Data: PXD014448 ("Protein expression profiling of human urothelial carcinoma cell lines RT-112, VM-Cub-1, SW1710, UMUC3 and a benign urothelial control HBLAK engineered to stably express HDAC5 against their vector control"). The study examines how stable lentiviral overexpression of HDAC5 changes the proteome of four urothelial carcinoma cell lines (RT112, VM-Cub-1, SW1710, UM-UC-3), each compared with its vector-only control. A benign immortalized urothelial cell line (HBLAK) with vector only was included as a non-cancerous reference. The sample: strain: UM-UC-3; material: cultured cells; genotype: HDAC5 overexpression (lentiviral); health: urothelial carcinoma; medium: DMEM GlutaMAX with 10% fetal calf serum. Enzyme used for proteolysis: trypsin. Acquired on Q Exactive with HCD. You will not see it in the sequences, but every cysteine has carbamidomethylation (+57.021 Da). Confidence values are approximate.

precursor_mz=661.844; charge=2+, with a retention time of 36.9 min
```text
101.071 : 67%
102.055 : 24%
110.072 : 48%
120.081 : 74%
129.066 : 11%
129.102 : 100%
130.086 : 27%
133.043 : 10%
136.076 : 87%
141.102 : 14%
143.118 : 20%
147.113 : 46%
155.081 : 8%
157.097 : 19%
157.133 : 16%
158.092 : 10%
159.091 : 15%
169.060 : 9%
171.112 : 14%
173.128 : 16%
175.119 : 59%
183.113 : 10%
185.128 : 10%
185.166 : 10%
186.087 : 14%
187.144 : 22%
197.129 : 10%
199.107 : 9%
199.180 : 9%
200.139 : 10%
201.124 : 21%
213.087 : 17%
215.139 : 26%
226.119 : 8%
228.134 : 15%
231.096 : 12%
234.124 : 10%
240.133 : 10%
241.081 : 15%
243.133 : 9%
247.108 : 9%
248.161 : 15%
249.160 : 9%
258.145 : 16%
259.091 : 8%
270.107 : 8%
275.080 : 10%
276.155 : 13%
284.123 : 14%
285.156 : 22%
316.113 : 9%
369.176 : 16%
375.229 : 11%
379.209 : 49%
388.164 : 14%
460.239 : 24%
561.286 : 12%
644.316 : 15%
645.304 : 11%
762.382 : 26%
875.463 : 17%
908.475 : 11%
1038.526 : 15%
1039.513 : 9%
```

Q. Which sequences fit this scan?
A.
1) VGQYLNCIVEK, probability 0.99

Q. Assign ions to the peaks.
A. 101.071 immonium Q, 102.055 immonium E, 129.102 a_2, 130.086 y_1-NH3, 133.043 immonium C(cam), 136.076 immonium Y, 147.113 y_1, 157.097 b_2, 258.145 y_2-H2O, 276.155 y_2, 285.156 b_3, 375.229 y_3, 388.164 int(LNC), 762.382 y_6, 875.463 y_7, 1038.526 y_8

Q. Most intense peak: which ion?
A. What appears at m/z 129.102 is a_2, namely the first 2 residues (VG), charge 1+, minus CO.

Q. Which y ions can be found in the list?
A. y1, y2, y3, y6, y7 and y8.

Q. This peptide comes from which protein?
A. Protein RRP5 homolog (PDCD11, Q14690), residues 235 to 245.